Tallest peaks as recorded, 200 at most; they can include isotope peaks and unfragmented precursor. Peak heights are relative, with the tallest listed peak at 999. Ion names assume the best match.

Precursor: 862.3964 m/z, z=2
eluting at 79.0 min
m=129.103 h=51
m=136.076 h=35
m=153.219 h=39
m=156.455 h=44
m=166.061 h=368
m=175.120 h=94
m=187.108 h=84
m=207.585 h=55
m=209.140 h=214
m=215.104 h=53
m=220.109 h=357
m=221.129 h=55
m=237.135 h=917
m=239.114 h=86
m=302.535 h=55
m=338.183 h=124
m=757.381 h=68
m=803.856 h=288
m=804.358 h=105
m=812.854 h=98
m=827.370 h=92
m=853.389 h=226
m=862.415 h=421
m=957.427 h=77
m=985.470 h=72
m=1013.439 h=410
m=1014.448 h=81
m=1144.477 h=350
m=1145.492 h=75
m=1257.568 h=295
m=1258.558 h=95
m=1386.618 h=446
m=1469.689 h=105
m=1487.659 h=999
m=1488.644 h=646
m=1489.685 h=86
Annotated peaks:
| m/z | ion |
|---|---|
| 1487.66 | y11+ |
| 237.14 | b2+ |
| 1386.62 | b11+ |
| 1013.44 | y7+ |
| 1144.48 | y8+ |
| 1257.57 | y9+ |
| 803.86 | y12-H2O++ |
| 853.39 | p-H2O++ |
| 209.14 | a2+ |
| 338.18 | b3+ |
| 804.36 | y12-H2O++ 13C |
| 812.85 | y12++ |
| 175.12 | y1+ |
| 827.37 | y5+ |
| 239.11 | internal HT |
| 1014.45 | y7+ 13C |
| 136.08 | immonium Y |
Match: VHTELMGEYYYYR (prob. 0.99)
PTMs: none
Molecular formula: C80H110N18O23S
Matched intensity: 63%
Bond coverage: 9 of 12
Order not fixed by the main ion series: G7-E8

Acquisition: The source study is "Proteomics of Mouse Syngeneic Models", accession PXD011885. The sample under study is from Mus musculus. Sample conditions: strain: F9; tumor type: teratocarcinoma; extract: membrane-enriched fraction. The proteins underwent trypsin digestion. Acquisition details: instrument Q Exactive, fragmentation HCD.